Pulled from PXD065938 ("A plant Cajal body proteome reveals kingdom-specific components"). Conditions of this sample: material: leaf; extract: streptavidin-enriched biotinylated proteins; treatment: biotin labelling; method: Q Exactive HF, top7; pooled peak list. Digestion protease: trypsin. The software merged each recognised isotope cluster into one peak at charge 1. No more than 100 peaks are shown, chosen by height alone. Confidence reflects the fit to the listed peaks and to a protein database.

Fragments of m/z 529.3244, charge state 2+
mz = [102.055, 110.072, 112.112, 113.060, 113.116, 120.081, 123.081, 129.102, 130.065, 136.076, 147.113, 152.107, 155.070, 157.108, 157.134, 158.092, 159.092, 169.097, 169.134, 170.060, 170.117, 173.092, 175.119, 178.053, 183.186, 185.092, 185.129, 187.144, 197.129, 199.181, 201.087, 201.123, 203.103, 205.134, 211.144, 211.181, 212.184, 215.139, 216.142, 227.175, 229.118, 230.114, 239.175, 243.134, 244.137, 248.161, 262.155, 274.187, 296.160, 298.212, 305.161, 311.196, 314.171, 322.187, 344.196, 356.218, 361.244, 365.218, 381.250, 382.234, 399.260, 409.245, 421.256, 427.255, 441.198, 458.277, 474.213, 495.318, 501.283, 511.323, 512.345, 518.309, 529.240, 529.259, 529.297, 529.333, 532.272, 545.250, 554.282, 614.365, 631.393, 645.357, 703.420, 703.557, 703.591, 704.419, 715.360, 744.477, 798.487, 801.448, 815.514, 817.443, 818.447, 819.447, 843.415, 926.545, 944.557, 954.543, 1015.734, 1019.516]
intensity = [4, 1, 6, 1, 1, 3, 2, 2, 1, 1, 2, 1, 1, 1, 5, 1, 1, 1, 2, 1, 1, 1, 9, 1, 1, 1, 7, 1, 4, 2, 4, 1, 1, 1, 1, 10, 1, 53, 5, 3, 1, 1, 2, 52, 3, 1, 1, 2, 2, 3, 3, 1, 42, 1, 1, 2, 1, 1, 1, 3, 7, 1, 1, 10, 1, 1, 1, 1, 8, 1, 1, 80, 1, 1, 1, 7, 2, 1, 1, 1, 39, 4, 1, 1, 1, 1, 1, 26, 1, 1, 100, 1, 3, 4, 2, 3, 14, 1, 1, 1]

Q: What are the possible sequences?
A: LEALLPVFR
How sure: high, 99%

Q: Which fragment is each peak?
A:
102.055,immonium E
120.081,immonium F
157.108,y1-H2O+
157.134,int. AL-CO
158.092,y1-NH3+
169.134,int. PV-CO
173.092,int. EA-CO
175.119,y1+
185.129,int. AL
197.129,int. PV
199.181,int. LL-CO
201.087,int. EA
211.144,int. LP
215.139,a2+
216.142,a2+ isotope
227.175,int. LL
243.134,b2+
244.137,b2+ isotope
296.160,b3-H2O+
298.212,int. ALL
305.161,y2-NH3+
314.171,b3+
322.187,y2+
344.196,int. PVF
399.260,a4+
409.245,b4-H2O+
421.256,y3+
427.255,b4+
501.283,y4-NH3+
518.309,y4+
614.365,y5-NH3+
631.393,y5+
744.477,y6+
798.487,y7-NH3+
815.514,y7+
926.545,y8-H2O+
944.557,y8+

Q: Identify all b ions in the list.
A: b2, b3 and b4.

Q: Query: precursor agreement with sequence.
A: The m/z should be 529.3239 in theory, so the error is +1.0 ppm.